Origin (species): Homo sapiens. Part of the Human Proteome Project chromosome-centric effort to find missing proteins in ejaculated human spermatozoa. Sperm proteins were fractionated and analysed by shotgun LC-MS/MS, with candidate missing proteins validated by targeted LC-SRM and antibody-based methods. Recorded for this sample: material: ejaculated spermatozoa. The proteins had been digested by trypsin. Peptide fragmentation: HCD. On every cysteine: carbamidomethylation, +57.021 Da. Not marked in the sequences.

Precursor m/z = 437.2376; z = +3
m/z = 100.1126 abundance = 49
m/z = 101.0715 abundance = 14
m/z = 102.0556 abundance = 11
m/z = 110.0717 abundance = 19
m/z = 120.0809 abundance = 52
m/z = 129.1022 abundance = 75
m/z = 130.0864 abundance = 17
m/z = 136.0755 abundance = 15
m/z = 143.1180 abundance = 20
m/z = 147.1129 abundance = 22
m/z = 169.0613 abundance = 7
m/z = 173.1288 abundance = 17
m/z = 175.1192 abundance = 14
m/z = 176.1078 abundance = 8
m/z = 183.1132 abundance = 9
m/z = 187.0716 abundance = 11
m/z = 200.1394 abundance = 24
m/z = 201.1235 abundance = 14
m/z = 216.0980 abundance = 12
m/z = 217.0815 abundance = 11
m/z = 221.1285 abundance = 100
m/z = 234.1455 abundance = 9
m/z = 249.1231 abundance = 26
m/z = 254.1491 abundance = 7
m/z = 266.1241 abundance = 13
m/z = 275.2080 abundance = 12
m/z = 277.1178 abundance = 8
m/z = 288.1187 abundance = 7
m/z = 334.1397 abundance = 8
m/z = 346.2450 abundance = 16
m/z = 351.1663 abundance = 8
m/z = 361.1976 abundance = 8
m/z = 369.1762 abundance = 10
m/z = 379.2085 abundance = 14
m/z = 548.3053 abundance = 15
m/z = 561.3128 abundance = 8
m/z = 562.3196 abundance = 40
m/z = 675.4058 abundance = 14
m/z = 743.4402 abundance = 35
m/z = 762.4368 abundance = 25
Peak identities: 147.1129 -> y1+ +K, 275.2080 -> y2+ +K, 346.2450 -> y3+ +A, 562.3196 -> y5+ +SE, 675.4058 -> y6+ +L, 762.4368 -> y7+ +S, 249.1231 -> b2+ +TF, 129.1022 -> y1-H2O+, 130.0864 -> y1-NH3+, 221.1285 -> a2+, 169.0613 -> internal-EG-H2O, 173.1288 -> internal-LS-CO, 183.1132 -> internal-LS-H2O, 187.0716 -> internal-EG, 200.1394 -> internal-AK, 201.1235 -> internal-LS, 217.0815 -> internal-SE, 277.1178 -> internal-FE, 288.1187 -> internal-SEA, 334.1397 -> internal-FEG, 102.0556 -> imm(E), 120.0809 -> imm(F)
Call: TFEGLSLSEAKK
Estimated confidence: firm, 99%
Mods: none | Monoisotopic mass: 1308.6925 Da | Mass error: -1.2 ppm | Backbone bonds with an ion: 7 of 11 | Protein match: Radial spoke head protein 9 homolog (RSPH9, Q9H1X1) | Protein positions: 172-183 | Taxon: Homo sapiens | Order taken from the database: T1-F2, E3-L5, S8-E9